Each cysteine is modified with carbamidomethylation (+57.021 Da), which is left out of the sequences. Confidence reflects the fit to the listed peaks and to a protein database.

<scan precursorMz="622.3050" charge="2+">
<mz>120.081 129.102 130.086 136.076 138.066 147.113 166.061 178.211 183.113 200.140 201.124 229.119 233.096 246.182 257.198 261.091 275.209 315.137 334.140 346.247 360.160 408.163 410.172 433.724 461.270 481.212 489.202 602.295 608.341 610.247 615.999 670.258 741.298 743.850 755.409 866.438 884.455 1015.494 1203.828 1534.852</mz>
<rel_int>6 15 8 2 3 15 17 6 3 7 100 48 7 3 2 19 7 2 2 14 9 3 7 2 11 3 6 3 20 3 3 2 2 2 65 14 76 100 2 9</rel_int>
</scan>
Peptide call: DLMEFFDAKK
Estimated confidence: 0.99
Modifications: none | Calculated mass: 1242.5955 Da | Observed mass: 1242.595 Da | Stretches of unproven order: D1-L2
Interpreted peaks: y1 at 147.113, y2 at 275.209, y3 at 346.247, y4 at 461.270, y5 at 608.341, y6 at 755.409, y7 at 884.455, y8 at 1015.494, b2 at 229.119, b3 at 360.160, b4 at 489.202, y1-H2O at 129.102, y1-NH3 at 130.086, y2-H2O at 257.198, y7-H2O at 866.438, y7-H2O^2 at 433.724, a2 at 201.124, int AK at 200.140, int ME-CO at 233.096, int ME at 261.091, int FDA at 334.140, int MEF at 408.163, int FFD at 410.172, int FFDA at 481.212, immonium F at 120.081

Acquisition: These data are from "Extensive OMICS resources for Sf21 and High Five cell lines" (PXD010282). The study covers Spodoptera frugiperda and Trichoplusia ni. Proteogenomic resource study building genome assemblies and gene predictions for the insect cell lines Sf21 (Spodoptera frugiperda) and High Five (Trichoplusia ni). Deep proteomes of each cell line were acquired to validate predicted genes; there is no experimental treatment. The peptides come from proteins digested with trypsin. Charge deconvolution was applied to those fragments whose charge was readable.